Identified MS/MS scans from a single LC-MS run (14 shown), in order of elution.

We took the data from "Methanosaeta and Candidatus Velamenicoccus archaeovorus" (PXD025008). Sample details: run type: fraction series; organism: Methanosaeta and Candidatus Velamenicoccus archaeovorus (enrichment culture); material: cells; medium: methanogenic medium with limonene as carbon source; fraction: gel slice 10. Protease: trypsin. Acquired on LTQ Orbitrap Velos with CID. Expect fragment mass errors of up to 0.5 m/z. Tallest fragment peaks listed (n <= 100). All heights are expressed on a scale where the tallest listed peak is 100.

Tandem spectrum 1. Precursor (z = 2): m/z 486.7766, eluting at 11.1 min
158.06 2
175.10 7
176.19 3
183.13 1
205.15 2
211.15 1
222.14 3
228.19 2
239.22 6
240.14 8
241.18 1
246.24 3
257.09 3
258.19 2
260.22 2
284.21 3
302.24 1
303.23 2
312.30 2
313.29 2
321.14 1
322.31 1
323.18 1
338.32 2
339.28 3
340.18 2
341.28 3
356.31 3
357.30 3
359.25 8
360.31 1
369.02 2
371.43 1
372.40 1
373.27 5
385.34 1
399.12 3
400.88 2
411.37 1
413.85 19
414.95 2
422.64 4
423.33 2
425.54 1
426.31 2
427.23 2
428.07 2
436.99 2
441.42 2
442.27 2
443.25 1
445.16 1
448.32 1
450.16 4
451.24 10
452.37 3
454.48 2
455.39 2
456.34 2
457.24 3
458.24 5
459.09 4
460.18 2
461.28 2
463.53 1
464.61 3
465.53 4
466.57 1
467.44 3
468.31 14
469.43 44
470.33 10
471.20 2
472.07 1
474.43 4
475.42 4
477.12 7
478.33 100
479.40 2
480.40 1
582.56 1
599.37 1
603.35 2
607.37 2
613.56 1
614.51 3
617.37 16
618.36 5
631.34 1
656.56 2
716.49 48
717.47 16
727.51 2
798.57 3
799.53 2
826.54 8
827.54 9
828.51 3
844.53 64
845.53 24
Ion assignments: [(175.10, "y1"), (246.24, "y2"), (359.25, "y3"), (617.37, "y5"), (716.49, "y6"), (844.53, "y7"), (356.31, "b3"), (798.57, "b7"), (341.28, "y3-H2O"), (826.54, "y7-H2O"), (827.54, "y7-NH3"), (413.85, "y7-H2O(2+)"), (239.22, "b2-H2O"), (240.14, "b2-NH3"), (339.28, "b3-NH3"), (468.31, "b4-NH3"), (360.31, "y3 isotope"), (618.36, "y5 isotope"), (717.47, "y6 isotope"), (799.53, "b7 isotope"), (828.51, "y7-NH3 isotope"), (845.53, "y7 isotope")]
Candidate: KQVEEIAR - 0.99

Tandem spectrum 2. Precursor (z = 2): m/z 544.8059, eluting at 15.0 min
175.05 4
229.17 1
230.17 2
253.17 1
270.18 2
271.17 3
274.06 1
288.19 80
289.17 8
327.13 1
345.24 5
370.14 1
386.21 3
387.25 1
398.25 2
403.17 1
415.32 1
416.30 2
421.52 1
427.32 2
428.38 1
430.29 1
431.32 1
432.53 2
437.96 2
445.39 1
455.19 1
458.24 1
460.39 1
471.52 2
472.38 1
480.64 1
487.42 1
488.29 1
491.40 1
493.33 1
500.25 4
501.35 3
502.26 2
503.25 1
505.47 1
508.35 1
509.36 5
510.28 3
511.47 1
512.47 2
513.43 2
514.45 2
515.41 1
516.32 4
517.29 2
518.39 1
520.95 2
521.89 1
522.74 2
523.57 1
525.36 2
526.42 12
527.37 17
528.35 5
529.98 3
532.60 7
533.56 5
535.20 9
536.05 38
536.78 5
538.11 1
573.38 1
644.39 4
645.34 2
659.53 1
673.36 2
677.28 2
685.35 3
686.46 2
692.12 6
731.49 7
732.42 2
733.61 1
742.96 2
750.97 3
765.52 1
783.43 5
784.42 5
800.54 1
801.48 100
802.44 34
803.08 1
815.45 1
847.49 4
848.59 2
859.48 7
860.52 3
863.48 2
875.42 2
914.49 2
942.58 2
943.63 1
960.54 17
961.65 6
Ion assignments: [(175.05, "y1"), (288.19, "y2"), (516.32, "y4"), (644.39, "y6"), (731.49, "y7"), (859.48, "y8"), (960.54, "y9"), (801.48, "b8"), (271.17, "y2-NH3"), (386.21, "y3-NH3"), (942.58, "y9-H2O"), (783.43, "b8-H2O"), (536.05, "p-H2O(2+)"), (645.34, "y6 isotope"), (732.42, "y7 isotope"), (802.44, "b8 isotope"), (860.52, "y8 isotope"), (943.63, "y9-H2O isotope"), (961.65, "y9 isotope")]
Candidate: KTQSGAIDIR - 0.99

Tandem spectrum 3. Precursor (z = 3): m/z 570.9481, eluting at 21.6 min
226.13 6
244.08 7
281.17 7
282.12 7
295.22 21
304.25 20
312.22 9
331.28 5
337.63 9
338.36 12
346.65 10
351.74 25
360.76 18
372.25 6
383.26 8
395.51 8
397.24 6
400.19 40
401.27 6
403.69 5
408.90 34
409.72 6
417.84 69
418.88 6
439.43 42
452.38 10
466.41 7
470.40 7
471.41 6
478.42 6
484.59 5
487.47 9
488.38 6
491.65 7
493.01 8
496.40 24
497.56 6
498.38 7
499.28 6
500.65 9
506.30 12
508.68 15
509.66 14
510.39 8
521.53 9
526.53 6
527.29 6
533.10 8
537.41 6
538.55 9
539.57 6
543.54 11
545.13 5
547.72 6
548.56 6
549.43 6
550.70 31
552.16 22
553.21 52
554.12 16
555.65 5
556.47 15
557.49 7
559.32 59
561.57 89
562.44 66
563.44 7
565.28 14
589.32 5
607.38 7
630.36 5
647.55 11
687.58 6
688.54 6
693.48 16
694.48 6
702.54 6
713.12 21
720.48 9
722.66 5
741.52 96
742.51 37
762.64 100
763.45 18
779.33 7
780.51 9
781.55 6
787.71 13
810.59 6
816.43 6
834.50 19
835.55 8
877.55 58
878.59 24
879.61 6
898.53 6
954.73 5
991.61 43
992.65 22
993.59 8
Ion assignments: [(338.36, "y2"), (452.38, "y3"), (693.48, "y5"), (780.51, "y6"), (877.55, "y7"), (439.43, "y7(2+)"), (991.61, "y8"), (496.40, "y8(2+)"), (553.21, "y9(2+)"), (787.71, "y14(2+)"), (282.12, "b3"), (506.30, "b5"), (607.38, "b6"), (304.25, "b6(2+)"), (720.48, "b7"), (360.76, "b7(2+)"), (834.50, "b8"), (417.84, "b8(2+)"), (589.32, "b6-H2O"), (351.74, "b7-H2O(2+)"), (408.90, "b8-H2O(2+)"), (694.48, "y5 isotope"), (835.55, "b8 isotope"), (878.59, "y7 isotope"), (992.65, "y8 isotope")]
Candidate: HGSSHTINPSQINYR - 0.99

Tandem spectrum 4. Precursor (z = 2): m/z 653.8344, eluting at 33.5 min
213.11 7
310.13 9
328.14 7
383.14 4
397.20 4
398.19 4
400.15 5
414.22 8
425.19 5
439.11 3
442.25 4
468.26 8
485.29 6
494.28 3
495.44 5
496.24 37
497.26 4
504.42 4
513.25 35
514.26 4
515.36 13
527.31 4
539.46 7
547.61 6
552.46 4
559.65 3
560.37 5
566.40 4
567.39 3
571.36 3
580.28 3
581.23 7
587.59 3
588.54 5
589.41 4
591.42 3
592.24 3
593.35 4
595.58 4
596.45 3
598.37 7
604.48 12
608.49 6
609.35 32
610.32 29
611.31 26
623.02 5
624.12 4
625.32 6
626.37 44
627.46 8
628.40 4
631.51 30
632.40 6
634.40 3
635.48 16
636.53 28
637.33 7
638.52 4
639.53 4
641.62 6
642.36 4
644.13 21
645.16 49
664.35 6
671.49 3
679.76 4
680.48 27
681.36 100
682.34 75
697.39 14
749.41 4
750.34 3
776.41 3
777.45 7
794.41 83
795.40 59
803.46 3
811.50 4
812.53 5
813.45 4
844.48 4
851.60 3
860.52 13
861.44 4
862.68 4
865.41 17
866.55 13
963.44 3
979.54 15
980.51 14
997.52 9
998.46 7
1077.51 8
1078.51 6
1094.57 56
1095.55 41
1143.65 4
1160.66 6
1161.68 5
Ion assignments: [(496.24, "y4"), (610.32, "y5"), (681.36, "y6"), (794.41, "y7"), (865.41, "y8"), (979.54, "y9"), (1094.57, "y10"), (604.48, "y11(2+)"), (213.11, "b2"), (328.14, "b3"), (442.25, "b4"), (513.25, "b5"), (626.37, "b6"), (697.39, "b7"), (811.50, "b8"), (997.52, "b10"), (1160.66, "b11"), (664.35, "y6-NH3"), (776.41, "y7-H2O"), (1077.51, "y10-NH3"), (425.19, "b4-NH3"), (609.35, "b6-NH3"), (414.22, "a4"), (485.29, "a5"), (598.37, "a6"), (310.13, "y2 or b3-H2O"), (645.16, "p-H2O(2+)"), (497.26, "y4 isotope"), (514.26, "b5 isotope"), (627.46, "b6 isotope"), (998.46, "b10 isotope"), (1078.51, "y10-NH3 isotope"), (1095.55, "y10 isotope"), (1161.68, "b11 isotope")]
Candidate: VLDNAIANGEYK - 0.99

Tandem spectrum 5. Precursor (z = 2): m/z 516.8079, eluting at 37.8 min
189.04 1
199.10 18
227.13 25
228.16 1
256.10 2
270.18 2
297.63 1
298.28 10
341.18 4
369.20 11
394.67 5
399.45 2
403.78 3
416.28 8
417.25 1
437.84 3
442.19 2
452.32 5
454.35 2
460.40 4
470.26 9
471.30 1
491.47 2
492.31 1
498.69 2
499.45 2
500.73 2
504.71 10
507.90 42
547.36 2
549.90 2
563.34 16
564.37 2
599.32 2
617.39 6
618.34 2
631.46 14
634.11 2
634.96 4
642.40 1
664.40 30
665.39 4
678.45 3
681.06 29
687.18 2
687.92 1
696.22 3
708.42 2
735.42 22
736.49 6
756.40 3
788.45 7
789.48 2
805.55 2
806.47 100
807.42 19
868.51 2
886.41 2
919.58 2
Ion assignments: [(416.28, "y4"), (563.34, "y5"), (664.40, "y6"), (735.42, "y7"), (806.47, "y8"), (403.78, "y8(2+)"), (919.58, "y9"), (460.40, "y9(2+)"), (227.13, "b2"), (298.28, "b3"), (369.20, "b4"), (470.26, "b5"), (617.39, "b6"), (788.45, "y8-H2O"), (452.32, "b5-H2O"), (599.32, "b6-H2O"), (199.10, "a2"), (341.18, "a4"), (507.90, "p-H2O(2+)"), (417.25, "y4 isotope"), (471.30, "b5 isotope"), (564.37, "y5 isotope"), (618.34, "b6 isotope"), (665.39, "y6 isotope"), (736.49, "y7 isotope"), (807.42, "y8 isotope")]
Candidate: LLAATFPATK - 0.99

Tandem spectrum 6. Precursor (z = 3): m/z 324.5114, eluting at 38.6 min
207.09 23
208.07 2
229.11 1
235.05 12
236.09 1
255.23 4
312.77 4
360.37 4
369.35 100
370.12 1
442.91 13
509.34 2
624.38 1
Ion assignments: [(509.34, "y4"), (255.23, "y4(2+)"), (624.38, "y5"), (312.77, "y5(2+)"), (369.35, "y6(2+)"), (442.91, "y7(2+)"), (235.05, "b2"), (360.37, "y6-H2O(2+)"), (207.09, "a2")]
Candidate: SFIDSFKK - 0.99

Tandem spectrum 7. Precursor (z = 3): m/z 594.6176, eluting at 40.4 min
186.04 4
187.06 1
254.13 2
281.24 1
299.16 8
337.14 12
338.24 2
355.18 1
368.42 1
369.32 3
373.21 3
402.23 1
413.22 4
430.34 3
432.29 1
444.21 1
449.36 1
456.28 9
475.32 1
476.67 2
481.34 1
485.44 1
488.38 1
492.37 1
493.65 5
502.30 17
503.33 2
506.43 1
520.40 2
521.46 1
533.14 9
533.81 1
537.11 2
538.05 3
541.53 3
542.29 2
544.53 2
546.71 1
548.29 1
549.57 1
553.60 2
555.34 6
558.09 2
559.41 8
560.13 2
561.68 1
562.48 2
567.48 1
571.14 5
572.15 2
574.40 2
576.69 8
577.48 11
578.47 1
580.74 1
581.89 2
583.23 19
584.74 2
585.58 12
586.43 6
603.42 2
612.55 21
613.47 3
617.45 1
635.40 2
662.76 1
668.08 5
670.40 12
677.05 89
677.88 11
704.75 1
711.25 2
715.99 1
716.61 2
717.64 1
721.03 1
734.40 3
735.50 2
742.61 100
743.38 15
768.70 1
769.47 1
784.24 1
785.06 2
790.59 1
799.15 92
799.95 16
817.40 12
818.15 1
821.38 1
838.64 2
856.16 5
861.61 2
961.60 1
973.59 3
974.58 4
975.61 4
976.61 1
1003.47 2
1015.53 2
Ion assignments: [(541.53, "y9(2+)"), (576.69, "y10(2+)"), (612.55, "y11(2+)"), (677.05, "y12(2+)"), (742.61, "y13(2+)"), (799.15, "y14(2+)"), (533.14, "y14(3+)"), (856.16, "y15(2+)"), (186.04, "b2"), (299.16, "b3"), (430.34, "b4"), (559.41, "b5"), (413.22, "b4-NH3")]
Candidate: ANLMEAAEGEKFENTK - 0.99

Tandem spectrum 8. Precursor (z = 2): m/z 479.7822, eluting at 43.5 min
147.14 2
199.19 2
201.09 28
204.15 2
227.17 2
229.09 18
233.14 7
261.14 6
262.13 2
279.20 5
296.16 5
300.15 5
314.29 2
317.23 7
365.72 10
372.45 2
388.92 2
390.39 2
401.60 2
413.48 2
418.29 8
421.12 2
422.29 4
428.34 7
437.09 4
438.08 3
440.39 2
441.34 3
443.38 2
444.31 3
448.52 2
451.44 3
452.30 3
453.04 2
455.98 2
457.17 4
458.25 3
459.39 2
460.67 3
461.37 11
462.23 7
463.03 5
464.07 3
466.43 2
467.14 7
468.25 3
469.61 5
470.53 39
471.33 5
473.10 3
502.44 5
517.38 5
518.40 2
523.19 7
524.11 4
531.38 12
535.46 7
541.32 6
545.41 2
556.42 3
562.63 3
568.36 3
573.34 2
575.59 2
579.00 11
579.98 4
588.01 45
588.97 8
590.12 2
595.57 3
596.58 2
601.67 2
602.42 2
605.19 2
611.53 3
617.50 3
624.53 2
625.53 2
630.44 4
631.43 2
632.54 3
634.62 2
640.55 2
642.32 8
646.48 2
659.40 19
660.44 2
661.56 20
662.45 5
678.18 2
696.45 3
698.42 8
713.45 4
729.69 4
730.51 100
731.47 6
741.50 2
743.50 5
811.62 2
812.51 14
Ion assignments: [(147.14, "y1"), (317.23, "y3"), (418.29, "y4"), (531.38, "y5"), (659.40, "y6"), (730.51, "y7"), (365.72, "y7(2+)"), (229.09, "b2"), (300.15, "b3"), (541.32, "b5"), (642.32, "b6"), (812.51, "b8"), (713.45, "y7-NH3"), (201.09, "a2"), (470.53, "p-H2O(2+)"), (660.44, "y6 isotope"), (731.47, "y7 isotope")]
Candidate: DIAQITGIK - 0.99

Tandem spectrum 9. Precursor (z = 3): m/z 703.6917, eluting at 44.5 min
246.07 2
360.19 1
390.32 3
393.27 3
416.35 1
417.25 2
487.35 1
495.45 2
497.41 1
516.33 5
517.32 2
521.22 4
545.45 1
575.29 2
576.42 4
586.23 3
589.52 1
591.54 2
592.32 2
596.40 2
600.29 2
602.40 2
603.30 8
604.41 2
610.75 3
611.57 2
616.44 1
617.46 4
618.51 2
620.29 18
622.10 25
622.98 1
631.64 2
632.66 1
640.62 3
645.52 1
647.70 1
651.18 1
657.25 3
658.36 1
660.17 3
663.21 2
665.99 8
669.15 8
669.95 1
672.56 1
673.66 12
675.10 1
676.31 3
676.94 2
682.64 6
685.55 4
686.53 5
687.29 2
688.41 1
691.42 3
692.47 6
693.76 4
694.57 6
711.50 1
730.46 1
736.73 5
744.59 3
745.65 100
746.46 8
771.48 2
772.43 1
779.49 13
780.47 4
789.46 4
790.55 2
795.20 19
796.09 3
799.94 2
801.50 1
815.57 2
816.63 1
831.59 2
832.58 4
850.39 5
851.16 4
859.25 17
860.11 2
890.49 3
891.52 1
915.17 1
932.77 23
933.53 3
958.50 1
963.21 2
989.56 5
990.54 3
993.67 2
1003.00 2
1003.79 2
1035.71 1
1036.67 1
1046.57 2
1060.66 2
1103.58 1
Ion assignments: [(779.49, "y7"), (576.42, "y11(2+)"), (640.62, "y12(2+)"), (745.65, "y14(2+)"), (795.20, "y15(2+)"), (859.25, "y16(2+)"), (932.77, "y17(2+)"), (622.10, "y17(3+)"), (393.27, "b3"), (521.22, "b4"), (620.29, "b5"), (603.30, "b5-NH3"), (604.41, "b5-NH3 isotope"), (780.47, "y7 isotope")]
Candidate: NMM(+15.99)QVPLQGTTIPHDVVGR - 0.95

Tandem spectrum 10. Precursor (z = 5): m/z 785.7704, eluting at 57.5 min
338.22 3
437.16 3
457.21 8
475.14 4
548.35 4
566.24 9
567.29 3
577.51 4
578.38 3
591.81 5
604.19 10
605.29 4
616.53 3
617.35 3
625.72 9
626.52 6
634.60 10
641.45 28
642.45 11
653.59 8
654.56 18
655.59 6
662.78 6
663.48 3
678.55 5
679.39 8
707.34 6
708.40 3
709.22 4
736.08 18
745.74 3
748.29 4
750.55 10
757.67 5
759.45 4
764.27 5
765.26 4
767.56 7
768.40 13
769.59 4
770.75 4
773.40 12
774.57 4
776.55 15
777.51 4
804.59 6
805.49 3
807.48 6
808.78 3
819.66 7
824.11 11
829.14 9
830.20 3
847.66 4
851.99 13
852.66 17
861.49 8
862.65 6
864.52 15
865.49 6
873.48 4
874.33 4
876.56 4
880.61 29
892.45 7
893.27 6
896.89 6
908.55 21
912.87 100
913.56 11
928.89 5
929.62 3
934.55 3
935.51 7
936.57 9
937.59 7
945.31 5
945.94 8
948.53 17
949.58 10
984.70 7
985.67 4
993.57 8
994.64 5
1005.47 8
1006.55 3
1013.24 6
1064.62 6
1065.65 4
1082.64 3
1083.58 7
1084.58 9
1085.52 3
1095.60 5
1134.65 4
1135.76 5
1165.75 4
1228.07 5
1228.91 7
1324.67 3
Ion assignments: [(654.56, "y12(2+)"), (736.08, "y13(2+)"), (829.14, "y15(2+)"), (861.49, "y24(3+)"), (880.61, "y25(3+)"), (892.45, "b7"), (1005.47, "b8"), (750.55, "b13(2+)"), (864.52, "a7"), (1006.55, "b8 isotope")]
Candidate: FMELLEEIHGSGRPGEGQGPM(+15.99)GEYGPPPSEDLPSRR - 0.98

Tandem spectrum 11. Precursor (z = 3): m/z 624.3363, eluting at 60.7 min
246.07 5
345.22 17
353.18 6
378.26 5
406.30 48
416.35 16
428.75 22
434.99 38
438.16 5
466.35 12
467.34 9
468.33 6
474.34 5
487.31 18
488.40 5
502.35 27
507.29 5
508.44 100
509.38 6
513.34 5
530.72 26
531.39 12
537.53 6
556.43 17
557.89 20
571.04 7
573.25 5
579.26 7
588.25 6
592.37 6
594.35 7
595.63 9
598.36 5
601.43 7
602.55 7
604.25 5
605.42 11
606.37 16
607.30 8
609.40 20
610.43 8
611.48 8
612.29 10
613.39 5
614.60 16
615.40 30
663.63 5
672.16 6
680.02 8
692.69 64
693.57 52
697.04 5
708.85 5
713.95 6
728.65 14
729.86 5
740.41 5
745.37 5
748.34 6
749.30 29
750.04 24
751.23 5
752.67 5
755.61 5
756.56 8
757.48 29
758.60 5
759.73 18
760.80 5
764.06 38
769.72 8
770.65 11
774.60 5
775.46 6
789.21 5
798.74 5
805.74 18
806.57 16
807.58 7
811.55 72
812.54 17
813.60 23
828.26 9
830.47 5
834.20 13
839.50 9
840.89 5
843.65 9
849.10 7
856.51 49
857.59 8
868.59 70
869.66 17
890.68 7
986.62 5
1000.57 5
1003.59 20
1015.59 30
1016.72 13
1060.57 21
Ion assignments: [(345.22, "y3"), (416.35, "y4"), (487.31, "y5"), (615.40, "y6"), (811.55, "y8"), (406.30, "y8(2+)"), (868.59, "y9"), (434.99, "y9(2+)"), (1015.59, "y10"), (508.44, "y10(2+)"), (557.89, "y11(2+)"), (680.02, "y13(2+)"), (843.65, "y16(2+)"), (513.34, "b5"), (757.48, "b7"), (856.51, "b8"), (1003.59, "b9"), (502.35, "b9(2+)"), (1060.57, "b10"), (530.72, "b10(2+)"), (692.69, "b13(2+)"), (728.65, "b14(2+)"), (764.06, "b15(2+)"), (813.60, "b16(2+)"), (609.40, "b6-NH3"), (740.41, "b7-NH3"), (839.50, "b8-NH3"), (488.40, "y5 isotope"), (610.43, "b6-NH3 isotope"), (758.60, "b7 isotope"), (812.54, "y8 isotope"), (857.59, "b8 isotope"), (869.66, "y9 isotope"), (1016.72, "y10 isotope")]
Candidate: NAQQAIMVFGPVQAAVAR - 0.99

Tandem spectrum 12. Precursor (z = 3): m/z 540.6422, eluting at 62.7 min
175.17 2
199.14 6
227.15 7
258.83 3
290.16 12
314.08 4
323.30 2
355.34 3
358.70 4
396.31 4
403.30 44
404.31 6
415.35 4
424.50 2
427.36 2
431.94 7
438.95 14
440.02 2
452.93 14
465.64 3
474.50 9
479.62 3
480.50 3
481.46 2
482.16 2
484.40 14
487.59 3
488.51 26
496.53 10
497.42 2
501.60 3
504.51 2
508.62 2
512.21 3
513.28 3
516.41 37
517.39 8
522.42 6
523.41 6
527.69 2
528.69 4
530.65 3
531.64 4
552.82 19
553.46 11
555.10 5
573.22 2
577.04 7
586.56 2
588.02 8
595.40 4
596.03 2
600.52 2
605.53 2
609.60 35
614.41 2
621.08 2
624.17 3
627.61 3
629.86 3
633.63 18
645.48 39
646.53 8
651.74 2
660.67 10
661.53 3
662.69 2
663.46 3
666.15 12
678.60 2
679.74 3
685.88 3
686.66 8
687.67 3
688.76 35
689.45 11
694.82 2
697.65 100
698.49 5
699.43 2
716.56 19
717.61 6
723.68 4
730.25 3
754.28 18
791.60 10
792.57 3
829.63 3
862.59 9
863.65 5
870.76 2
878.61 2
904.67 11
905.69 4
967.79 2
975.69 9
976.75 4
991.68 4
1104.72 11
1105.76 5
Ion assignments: [(175.17, "y1"), (290.16, "y2"), (403.30, "y3"), (516.41, "y4"), (645.48, "y5"), (716.56, "y6"), (829.63, "y7"), (415.35, "y7(2+)"), (577.04, "y10(2+)"), (633.63, "y11(2+)"), (697.65, "y12(2+)"), (754.28, "y13(2+)"), (355.34, "b3"), (605.53, "b5"), (791.60, "b7"), (396.31, "b7(2+)"), (904.67, "b8"), (452.93, "b8(2+)"), (975.69, "b9"), (488.51, "b9(2+)"), (1104.72, "b10"), (552.82, "b10(2+)"), (609.60, "b11(2+)"), (666.15, "b12(2+)"), (404.31, "y3 isotope"), (517.39, "y4 isotope"), (646.53, "y5 isotope"), (717.61, "y6 isotope"), (792.57, "b7 isotope"), (905.69, "b8 isotope"), (976.75, "b9 isotope"), (1105.76, "b10 isotope")]
Candidate: LLQIHGELAEILDR - 0.99

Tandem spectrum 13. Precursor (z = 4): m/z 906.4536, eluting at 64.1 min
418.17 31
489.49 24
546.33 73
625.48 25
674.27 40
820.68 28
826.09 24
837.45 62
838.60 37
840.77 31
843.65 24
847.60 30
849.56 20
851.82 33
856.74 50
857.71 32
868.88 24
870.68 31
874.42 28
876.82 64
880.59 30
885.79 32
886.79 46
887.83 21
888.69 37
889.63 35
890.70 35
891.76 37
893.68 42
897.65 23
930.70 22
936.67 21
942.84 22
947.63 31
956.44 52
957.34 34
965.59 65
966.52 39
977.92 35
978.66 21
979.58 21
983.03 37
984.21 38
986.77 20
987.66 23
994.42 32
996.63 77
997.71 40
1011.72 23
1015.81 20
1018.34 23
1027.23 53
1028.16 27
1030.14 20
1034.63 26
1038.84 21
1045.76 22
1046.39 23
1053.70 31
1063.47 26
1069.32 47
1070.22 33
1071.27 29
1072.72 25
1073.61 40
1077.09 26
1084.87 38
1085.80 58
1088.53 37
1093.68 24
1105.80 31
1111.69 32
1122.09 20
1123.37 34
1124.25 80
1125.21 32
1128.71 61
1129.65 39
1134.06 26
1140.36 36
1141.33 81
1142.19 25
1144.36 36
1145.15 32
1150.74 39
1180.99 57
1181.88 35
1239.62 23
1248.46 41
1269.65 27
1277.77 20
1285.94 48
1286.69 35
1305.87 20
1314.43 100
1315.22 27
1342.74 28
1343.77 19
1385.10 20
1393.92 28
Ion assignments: [(418.17, "y4"), (489.49, "y5"), (546.33, "y6"), (837.45, "y8"), (965.59, "y9"), (1128.71, "y10"), (1342.74, "y12"), (1285.94, "y24(2+)"), (1314.43, "y25(2+)"), (625.48, "b7"), (897.65, "b10"), (996.63, "b11"), (1053.70, "b12"), (1150.74, "b13"), (1084.87, "b23(2+)"), (1141.33, "b24(2+)"), (1248.46, "b26(2+)"), (1393.92, "b28(2+)"), (978.66, "b11-H2O"), (979.58, "b11-NH3"), (856.74, "b18(2+) or y16(2+)"), (956.44, "y18(2+) or b20(2+)"), (838.60, "y8 isotope"), (966.52, "y9 isotope"), (997.71, "b11 isotope"), (1129.65, "y10 isotope"), (1343.77, "y12 isotope")]
Candidate: QGAAALITGNVGPNAM(+15.99)QTLSAANIDVYQYQGAGSVR - 0.99

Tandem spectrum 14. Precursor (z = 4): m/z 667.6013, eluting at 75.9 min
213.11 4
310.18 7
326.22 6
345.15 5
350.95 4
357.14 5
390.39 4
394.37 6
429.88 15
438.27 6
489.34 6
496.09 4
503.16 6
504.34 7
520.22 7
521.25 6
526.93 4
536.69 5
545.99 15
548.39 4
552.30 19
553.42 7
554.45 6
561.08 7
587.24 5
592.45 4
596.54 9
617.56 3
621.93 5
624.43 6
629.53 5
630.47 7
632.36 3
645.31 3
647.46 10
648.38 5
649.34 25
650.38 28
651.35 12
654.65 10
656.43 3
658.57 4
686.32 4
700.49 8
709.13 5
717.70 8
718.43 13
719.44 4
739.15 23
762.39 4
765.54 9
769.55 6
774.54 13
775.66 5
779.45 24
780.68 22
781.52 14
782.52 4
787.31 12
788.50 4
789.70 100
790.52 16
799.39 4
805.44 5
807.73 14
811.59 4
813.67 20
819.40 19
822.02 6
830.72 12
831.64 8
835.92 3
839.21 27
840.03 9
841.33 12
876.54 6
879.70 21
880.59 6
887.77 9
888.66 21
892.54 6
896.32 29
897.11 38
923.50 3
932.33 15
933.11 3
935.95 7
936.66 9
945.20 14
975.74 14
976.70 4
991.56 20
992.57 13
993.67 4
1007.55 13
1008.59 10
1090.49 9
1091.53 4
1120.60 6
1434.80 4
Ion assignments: [(310.18, "y2"), (438.27, "y3"), (552.30, "y4"), (779.45, "y6"), (892.54, "y7"), (1007.55, "y8"), (504.34, "y8(2+)"), (1120.60, "y9"), (739.15, "y12(2+)"), (789.70, "y13(2+)"), (839.21, "y14(2+)"), (896.32, "y15(2+)"), (932.33, "y16(2+)"), (975.74, "y17(2+)"), (213.11, "b2"), (326.22, "b3"), (489.34, "b4"), (647.46, "b6"), (718.43, "b7"), (805.44, "b8"), (876.54, "b9"), (991.56, "b10"), (545.99, "b11(2+)"), (596.54, "b12(2+)"), (1434.80, "b14"), (774.54, "b15(2+)"), (888.66, "b17(2+)"), (945.20, "b18(2+)"), (649.34, "y5-NH3"), (762.39, "y6-NH3"), (700.49, "b7-H2O"), (765.54, "b15-H2O(2+)"), (879.70, "b17-H2O(2+)"), (1090.49, "b11 or y20(2+)"), (553.42, "y4 isotope"), (719.44, "b7 isotope"), (992.57, "b10 isotope"), (1008.59, "y8 isotope")]
Candidate: VLLYGTASADVTQDIIDLLNNQYK - 0.99